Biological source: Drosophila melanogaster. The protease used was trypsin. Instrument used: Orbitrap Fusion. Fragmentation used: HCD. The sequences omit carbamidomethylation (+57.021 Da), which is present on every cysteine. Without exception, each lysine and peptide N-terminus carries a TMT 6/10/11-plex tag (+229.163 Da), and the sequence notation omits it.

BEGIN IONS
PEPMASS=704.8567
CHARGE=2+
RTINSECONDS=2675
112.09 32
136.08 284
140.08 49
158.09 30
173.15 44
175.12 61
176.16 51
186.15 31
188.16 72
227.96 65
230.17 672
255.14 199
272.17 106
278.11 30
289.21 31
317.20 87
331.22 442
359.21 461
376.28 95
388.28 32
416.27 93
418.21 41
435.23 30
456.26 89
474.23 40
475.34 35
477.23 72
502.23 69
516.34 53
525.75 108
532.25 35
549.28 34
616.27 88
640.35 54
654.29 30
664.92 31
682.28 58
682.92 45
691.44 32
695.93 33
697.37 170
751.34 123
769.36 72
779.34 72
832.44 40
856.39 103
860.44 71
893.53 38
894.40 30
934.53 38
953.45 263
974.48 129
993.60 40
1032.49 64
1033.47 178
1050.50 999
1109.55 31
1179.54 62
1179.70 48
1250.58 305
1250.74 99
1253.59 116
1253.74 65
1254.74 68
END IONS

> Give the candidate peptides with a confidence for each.
EPPSGYNYPR (99%)

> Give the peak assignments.
175.12 y(1)+ +R | 272.17 y(2)+ +P | 435.23 y(3)+ +Y | 549.28 y(4)+ +N | 769.36 y(6)+ +GY | 856.39 y(7)+ +S | 953.45 y(8)+ +P | 477.23 y(8)++ | 1050.50 y(9)+ +P | 525.75 y(9)++ | 359.21 b(1)+ +E | 456.26 b(2)+ +P | 640.35 b(4)+ +PS | 697.37 b(5)+ +G | 860.44 b(6)+ +Y | 974.48 b(7)+ +N | 158.09 y(1)-NH3+ | 255.14 y(2)-NH3+ | 418.21 y(3)-NH3+ | 532.25 y(4)-NH3+ | 1032.49 y(9)-H2O+ | 1033.47 y(9)-NH3+ | 331.22 a(1)+ | 832.44 a(6)+ | 278.11 int(YN) | 502.23 int(PPSGY) | 616.27 int(PPSGYN) | 682.28 int(PSGYNY) | 112.09 Imm-R-NH3 | 136.08 Imm-Y | 230.17 cleaved tag

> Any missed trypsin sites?
No missed cleavages.

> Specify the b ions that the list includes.
b1, b2, b4, b5, b6 and b7.